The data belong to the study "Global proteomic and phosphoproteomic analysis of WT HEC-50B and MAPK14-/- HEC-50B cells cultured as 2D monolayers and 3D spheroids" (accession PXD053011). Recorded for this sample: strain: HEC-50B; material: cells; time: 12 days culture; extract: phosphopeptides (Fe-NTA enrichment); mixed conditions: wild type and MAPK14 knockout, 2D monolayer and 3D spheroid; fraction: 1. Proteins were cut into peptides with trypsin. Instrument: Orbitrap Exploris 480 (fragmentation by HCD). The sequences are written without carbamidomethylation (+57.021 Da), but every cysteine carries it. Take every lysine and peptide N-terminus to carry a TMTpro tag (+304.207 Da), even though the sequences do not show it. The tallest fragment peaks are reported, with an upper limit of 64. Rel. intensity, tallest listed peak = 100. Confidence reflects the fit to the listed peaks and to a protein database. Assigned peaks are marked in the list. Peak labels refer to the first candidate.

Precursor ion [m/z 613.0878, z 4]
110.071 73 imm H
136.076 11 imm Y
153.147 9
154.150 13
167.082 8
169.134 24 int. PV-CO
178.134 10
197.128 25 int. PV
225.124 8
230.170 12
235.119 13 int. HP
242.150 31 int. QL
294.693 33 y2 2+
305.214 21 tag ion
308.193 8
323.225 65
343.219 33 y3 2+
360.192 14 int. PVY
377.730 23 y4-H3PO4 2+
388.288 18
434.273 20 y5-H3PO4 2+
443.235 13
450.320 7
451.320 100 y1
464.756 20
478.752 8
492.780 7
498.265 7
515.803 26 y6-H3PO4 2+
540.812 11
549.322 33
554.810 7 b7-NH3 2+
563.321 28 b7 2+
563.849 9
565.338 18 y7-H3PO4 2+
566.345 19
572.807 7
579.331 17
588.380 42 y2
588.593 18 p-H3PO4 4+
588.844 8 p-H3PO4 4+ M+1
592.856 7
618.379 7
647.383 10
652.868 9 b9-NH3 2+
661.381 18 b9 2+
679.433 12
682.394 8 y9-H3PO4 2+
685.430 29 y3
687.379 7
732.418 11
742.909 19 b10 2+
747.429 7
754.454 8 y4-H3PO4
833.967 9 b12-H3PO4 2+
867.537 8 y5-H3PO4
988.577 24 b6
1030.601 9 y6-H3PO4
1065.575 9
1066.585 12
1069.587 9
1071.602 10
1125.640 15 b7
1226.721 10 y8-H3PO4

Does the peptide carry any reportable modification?
Yes; phosphorylation on S12.

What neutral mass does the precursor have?
Take the m/z, subtract 1.00728, multiply what remains by 4, and you get 2448.322 Da.

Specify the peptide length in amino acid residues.
Number of residues: 15.

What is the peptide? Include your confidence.
1. IQLSQNHPVYIS[Phospho]PHK, 99%